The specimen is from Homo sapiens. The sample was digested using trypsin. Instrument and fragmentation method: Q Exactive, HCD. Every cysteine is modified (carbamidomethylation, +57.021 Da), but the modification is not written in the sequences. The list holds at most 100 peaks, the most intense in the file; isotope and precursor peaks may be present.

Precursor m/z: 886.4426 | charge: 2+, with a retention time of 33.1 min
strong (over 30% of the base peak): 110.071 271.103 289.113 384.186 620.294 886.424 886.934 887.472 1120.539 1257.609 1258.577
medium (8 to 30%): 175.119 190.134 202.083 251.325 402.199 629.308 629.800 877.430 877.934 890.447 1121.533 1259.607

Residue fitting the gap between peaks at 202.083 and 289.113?
For a gap of 87.030, the match is serine (S), with residue mass 87.032.

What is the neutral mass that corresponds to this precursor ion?
Evaluating 2 × (m/z − 1.00728) gives 1770.871 Da.

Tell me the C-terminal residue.
Arginine [R].

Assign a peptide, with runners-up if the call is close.
SNSLIHTECLSQVQR - 99%

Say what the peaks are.
- imm H, 110.071
- y10, 1257.609
- y9, 1120.539
- b3, 289.113
- y10-H2O++, 620.294
- b4-H2O, 384.186
- b3-H2O, 271.103
- y1, 175.119
- y10++, 629.308
- y7, 890.447
- b2, 202.083
- parent-NH3++, 877.934
- y9 iso1, 1121.533
- parent-H2O++, 877.430
- b4, 402.199

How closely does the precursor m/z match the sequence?
Calc. m/z 886.4414, error +1.3 ppm.

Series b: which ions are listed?
b2, b3 and b4.

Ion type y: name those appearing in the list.
y1, y7, y9 and y10.